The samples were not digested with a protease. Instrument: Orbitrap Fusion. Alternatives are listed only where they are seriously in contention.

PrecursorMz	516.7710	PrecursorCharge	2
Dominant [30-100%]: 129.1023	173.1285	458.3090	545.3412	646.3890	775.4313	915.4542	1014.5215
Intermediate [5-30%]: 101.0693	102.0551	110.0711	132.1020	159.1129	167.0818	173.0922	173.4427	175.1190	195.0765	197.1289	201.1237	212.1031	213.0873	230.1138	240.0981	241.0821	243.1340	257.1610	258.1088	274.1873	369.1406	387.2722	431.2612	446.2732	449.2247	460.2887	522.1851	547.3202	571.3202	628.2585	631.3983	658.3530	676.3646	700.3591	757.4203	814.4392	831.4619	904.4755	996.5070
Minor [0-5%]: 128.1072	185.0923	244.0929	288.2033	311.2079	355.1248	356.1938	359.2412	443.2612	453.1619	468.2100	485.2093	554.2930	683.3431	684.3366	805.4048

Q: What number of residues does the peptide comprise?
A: 9 residues long.

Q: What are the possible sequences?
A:
1. QEETSAIRV | 0.99

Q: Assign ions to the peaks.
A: 274.1873: y2 | 387.2722: y3 | 458.3090: y4 | 545.3412: y5 | 646.3890: y6 | 775.4313: y7 | 904.4755: y8 | 258.1088: b2 | 915.4542: b8 | 257.1610: y2-17 | 757.4203: y7-18 | 240.0981: b2-18 | 241.0821: b2-17 | 369.1406: b3-18 | 628.2585: b6-18 | 449.2247: b8-18^2+ | 101.0693: a1 | 230.1138: a2 | 102.0551: E immonium

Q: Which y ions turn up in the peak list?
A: y2, y3, y4, y5, y6, y7 and y8.

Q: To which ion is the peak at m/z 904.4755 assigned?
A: Ion: y8. m/z: 904.4755. Corresponds to the last 8 residues (EETSAIRV), charge 1+.

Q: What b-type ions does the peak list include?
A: b2 and b8.

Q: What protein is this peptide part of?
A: Protein transport protein Sec24D (SEC24D, O94855), residues 477 to 485.